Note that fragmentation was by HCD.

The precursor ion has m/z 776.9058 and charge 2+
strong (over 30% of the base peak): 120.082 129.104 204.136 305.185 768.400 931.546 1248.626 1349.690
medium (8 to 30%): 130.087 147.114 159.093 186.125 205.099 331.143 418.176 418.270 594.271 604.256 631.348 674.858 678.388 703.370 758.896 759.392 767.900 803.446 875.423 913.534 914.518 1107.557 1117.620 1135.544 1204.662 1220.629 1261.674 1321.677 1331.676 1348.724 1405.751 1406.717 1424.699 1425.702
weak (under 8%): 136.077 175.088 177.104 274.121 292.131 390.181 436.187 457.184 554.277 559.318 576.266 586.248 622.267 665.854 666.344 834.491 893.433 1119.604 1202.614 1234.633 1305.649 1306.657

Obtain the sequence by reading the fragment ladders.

The 2+ precursor at m/z 776.9058 corresponds to a neutral mass of 1551.797 Da.

y series from the C-terminal end, starting value H2O + H+ (19.018):
y1 147.114: +128.096 = K
y2 204.136: +57.022 = G
y3 305.185: +101.049 = T
y4 418.270: +113.085 = L/I
y6 678.388: +260.118 = tentatively L/I + M(+15.99), or P + Y, order unknown
y7 834.491: +156.103 = R
y8 931.546: +97.055 = P
y9 1117.620: +186.074 = W
y10 1204.662: +87.042 = S
y11 1261.674: +57.012 = G
y12 1348.724: +87.050 = S
Remainder from the last y ion to MH+: 204.08 = tentatively F + G, order unknown

Series: b; read from: N-terminus; start: a proton (1.007):
b2 205.099: +204.092 = tentatively F + G, order unknown
b3 292.131: +87.032 = S
b5 436.187: +144.056 = tentatively G + S, order unknown
b6 622.267: +186.080 = W
b8 875.423: +253.156 = tentatively P + R, order unknown
b10 1135.544: +260.121 = tentatively L/I + M(+15.99), or P + Y, order unknown
b11 1248.626: +113.082 = L/I
From the last b ion up to MH+ less water: 286.17 = a gap, not read here

Partial sequence: <gap 204.092>SGSWPR<gap 260.121>LTGK. Leu and Ile weigh the same, so both are written L.

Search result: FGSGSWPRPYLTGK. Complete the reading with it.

- FG: calculated 204.090, observed 204.092
- PY: calculated 260.116, observed 260.121
Total: 1551.783 Da calculated, 1551.797 Da from the precursor.

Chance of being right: 99%
Peak identities:
- 147.11: y1
- 204.14: y2
- 305.19: y3
- 418.27: y4
- 678.39: y6
- 834.49: y7
- 931.55: y8
- 1117.62: y9
- 559.32: y9²⁺
- 1204.66: y10
- 1261.67: y11
- 631.35: y11²⁺
- 1348.72: y12
- 674.86: y12²⁺
- 703.37: y13²⁺
- 205.10: b2
- 292.13: b3
- 436.19: b5
- 622.27: b6
- 875.42: b8
- 1135.54: b10
- 1248.63: b11
- 129.10: y1-H2O
- 130.09: y1-NH3
- 186.13: y2-H2O
- 913.53: y8-H2O
- 914.52: y8-NH3
- 665.85: y12-H2O²⁺
- 666.34: y12-NH3²⁺
- 274.12: b3-H2O
- 331.14: b4-H2O
- 418.18: b5-H2O
- 604.26: b6-H2O
- 1331.68: b12-H2O
- 177.10: a2
- 594.27: a6
- 1220.63: a11
- 767.90: p-H2O²⁺
- 768.40: p-NH3²⁺
- 120.08: imm(F)
- 136.08: imm(Y)
- 159.09: imm(W)